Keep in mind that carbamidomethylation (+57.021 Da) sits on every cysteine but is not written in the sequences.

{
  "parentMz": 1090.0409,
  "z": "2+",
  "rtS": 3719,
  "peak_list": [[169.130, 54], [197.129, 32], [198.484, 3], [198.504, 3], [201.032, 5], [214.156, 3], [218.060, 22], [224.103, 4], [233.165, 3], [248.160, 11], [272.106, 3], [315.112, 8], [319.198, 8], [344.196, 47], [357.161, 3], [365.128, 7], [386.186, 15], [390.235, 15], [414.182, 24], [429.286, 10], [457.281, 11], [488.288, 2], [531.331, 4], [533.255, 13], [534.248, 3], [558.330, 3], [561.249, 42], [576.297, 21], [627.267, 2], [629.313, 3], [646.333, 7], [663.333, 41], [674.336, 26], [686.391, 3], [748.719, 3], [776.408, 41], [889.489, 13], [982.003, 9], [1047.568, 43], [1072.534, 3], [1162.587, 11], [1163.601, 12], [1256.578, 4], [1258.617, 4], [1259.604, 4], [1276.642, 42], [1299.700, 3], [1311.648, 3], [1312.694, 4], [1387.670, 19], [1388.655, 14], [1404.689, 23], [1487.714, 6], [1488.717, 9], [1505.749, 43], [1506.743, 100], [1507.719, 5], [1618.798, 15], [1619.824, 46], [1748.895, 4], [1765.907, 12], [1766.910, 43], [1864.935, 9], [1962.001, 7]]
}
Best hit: GCPVFITQNDGTILSGEAATK (99%)
Mods: only the fixed ones | Formula: C93H151N25O33S | Bond coverage: 16 of 20 | Source protein: Hydantoinase (SMACR_01476, A0A8S8ZRW5)
Ions assigned:
y2+: 248.160
y3+: 319.198
y4+: 390.235
y6+: 576.297
y7+: 663.333
y8+: 776.408
y9+: 889.489
y11+: 1047.568
y12+: 1162.587
y13+: 1276.642
y14+: 1404.689
y15+: 1505.749
y16+: 1618.798
y17+: 1765.907
y18+: 1864.935
y19+: 1962.001
b2+: 218.060
b3+: 315.112
b4+: 414.182
b5+: 561.249
b6+: 674.336
y13-H2O+: 1258.617
y13-NH3+: 1259.604
y14-NH3+: 1387.670
y15-H2O+: 1487.714
y15-NH3+: 1488.717
y17-NH3+: 1748.895
a4+: 386.186
a5+: 533.255
a6+: 646.333
internal-PV: 197.129
internal-PVF: 344.196
internal-CPV: 357.161
internal-PVFI: 457.281
internal-PVFIT: 558.330
internal-PVFITQ: 686.391
y12+ iso1: 1163.601

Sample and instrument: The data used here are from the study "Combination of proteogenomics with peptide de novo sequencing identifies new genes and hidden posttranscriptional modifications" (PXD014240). Organism of origin: Sordaria macrospora. Conditions of this sample: strain: R19027 (wild type); genotype: wild type; genome: PRJNA391581; material: mycelium; time: 7 days; medium: BMM liquid medium; method: trypsin digestion, pH 8. The digestion used trypsin.